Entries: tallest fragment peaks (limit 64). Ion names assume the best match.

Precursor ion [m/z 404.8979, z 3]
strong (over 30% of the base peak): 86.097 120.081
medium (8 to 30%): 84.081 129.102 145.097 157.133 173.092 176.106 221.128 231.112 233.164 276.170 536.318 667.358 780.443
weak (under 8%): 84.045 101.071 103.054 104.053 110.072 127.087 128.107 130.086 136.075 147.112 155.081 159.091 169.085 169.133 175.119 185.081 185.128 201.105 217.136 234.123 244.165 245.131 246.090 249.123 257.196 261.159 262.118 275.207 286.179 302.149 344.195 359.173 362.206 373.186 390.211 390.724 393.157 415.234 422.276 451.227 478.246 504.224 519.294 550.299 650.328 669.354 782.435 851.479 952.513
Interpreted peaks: 147.112 (y1), 275.207 (y2), 422.276 (y3), 536.318 (y4), 667.358 (y5), 780.443 (y6), 390.724 (y6++), 851.479 (y7), 550.299 (y9++), 261.159 (b2), 362.206 (b3), 129.102 (y1-H2O), 130.086 (y1-NH3), 257.196 (y2-H2O), 519.294 (y4-NH3), 650.328 (y5-NH3), 344.195 (b3-H2O), 415.234 (b4-H2O), 233.164 (a2), 145.097 (int TA-CO), 155.081 (int TA-H2O), 157.133 (int AI-CO), 173.092 (int TA), 185.128 (int AI), 217.136 (int IM-CO), 221.128 (int FT-CO), 231.112 (int FT-H2O), 234.123 (int NF-CO), 245.131 (int IM), 246.090 (int MN), 249.123 (int FT), 262.118 (int NF), 276.170 (int FK), 359.173 (int IMN), 390.211 (int NFK), 393.157 (int MNF), 84.081 (immonium K-NH3), 86.097 (immonium L/I), 104.053 (immonium M), 120.081 (immonium F)
Top candidate: LFTAIMNFKK - 99%
Precursor mass error: -1.5 ppm
Bond coverage: 9 of 9
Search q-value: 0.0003
Species: Saccharomyces cerevisiae
Observed mass: 1211.672 Da
Residues whose order the peaks leave open: none

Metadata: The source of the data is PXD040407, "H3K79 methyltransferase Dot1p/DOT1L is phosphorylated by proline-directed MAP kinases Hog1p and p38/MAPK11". Origin (species): Saccharomyces cerevisiae. Recorded for this sample: material: purified Dot1p protein (gel band). The digesting enzyme was trypsin. Spectrometer: Q Exactive HF.